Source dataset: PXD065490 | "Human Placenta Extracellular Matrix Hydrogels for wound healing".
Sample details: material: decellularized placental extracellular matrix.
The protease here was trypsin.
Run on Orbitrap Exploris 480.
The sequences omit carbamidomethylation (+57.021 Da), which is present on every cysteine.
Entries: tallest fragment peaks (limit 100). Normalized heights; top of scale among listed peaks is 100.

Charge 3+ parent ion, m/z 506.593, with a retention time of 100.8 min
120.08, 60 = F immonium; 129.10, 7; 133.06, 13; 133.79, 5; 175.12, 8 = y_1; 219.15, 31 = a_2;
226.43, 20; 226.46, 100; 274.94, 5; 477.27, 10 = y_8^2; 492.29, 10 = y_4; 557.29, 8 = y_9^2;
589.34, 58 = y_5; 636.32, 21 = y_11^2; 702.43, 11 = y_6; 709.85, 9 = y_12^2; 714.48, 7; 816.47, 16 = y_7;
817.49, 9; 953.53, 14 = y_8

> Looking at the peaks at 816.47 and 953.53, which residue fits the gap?
The two peaks differ by 137.06; this matches histidine (H), residue mass 137.06.

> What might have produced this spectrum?
* VFGTCHNLPGLFR [0.99]

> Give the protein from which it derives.
Fibrillin-1 (FBN1, P35555), residues 1457 to 1469.

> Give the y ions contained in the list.
y1, y4, y5, y6, y7, y8, y9, y11 and y12.

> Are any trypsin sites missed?
None present.